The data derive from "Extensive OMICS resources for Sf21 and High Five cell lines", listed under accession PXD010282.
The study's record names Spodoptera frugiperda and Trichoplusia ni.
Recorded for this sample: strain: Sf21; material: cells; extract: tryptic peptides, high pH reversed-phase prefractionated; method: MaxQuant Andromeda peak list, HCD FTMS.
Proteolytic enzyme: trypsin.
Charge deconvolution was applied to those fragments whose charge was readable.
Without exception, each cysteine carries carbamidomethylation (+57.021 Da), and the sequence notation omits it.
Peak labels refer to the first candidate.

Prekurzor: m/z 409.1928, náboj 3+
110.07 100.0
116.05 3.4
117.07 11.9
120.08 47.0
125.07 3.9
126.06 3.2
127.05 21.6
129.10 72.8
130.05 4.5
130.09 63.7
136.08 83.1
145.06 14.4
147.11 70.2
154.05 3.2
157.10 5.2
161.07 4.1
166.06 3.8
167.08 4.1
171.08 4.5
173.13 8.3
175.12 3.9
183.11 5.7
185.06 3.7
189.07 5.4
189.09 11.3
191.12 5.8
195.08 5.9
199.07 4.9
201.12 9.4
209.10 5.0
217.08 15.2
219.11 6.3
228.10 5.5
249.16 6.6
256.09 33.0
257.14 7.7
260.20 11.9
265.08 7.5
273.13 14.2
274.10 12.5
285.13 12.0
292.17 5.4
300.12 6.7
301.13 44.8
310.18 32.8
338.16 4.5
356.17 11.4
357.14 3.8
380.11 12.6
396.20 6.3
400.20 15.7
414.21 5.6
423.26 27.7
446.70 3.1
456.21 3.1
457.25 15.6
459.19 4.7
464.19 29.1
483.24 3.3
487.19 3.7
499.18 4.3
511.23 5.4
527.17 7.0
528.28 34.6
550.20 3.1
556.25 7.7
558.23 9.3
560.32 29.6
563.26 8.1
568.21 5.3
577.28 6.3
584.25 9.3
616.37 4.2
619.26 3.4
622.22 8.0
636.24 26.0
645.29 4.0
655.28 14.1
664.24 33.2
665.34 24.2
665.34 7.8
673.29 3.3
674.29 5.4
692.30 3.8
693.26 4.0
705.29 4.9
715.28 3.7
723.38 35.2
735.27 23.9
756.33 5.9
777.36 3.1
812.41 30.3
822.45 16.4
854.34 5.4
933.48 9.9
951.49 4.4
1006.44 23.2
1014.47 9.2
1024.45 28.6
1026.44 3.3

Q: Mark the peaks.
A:
- 147.11: y1 +K
- 310.18: y2 +Y
- 457.25: y3 +F
- 528.28: y4 +A
- 665.34: y5 +H
- 812.41: y6 +F
- 1014.47: y8 +SD
- 129.10: y1-H2O
- 130.09: y1-NH3
- 292.17: y2-H2O
- 195.08: b2-NH3
- 300.12: internal-PSD
- 356.17: internal-FHA
- 487.19: internal-SDFH
- 584.25: internal-PSDFH
- 655.28: internal-PSDFHA
- 110.07: immonium H
- 120.08: immonium F
- 136.08: immonium Y

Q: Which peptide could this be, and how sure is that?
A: NPSDFHAFYK (99%)

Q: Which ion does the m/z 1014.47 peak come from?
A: For m/z 1014.47, the assignment is y8: the last 8 residues (SDFHAFYK), charge 1+.